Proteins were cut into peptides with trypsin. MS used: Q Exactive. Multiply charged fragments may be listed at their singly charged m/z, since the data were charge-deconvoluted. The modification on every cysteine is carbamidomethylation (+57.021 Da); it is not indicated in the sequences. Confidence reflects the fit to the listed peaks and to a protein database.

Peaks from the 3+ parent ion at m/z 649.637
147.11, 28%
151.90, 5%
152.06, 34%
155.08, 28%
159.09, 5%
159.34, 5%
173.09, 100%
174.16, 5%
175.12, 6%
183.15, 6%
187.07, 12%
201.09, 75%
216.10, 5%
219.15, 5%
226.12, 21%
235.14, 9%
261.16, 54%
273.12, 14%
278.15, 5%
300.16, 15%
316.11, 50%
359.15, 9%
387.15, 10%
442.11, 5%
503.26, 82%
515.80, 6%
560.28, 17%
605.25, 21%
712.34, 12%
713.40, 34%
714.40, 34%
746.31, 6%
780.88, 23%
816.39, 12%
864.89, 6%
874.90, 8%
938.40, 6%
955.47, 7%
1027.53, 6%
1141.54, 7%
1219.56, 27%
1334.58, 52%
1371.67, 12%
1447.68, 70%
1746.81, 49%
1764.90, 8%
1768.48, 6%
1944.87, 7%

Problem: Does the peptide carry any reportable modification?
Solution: None to report.

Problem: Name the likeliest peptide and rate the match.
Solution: AEDALLDITREDGGDDNK (confidence 99%)

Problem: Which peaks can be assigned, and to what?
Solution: 147.11 y1, 261.16 y2, 605.25 y6, 1219.56 y11, 1334.58 y12, 1447.68 y13, 780.88 y14 2+, 816.39 y15 2+, 1746.81 y16, 201.09 b2, 316.11 b3, 387.15 b4, 359.15 y3-NH3, 173.09 a2, 187.07 internal DA, 300.16 internal DAL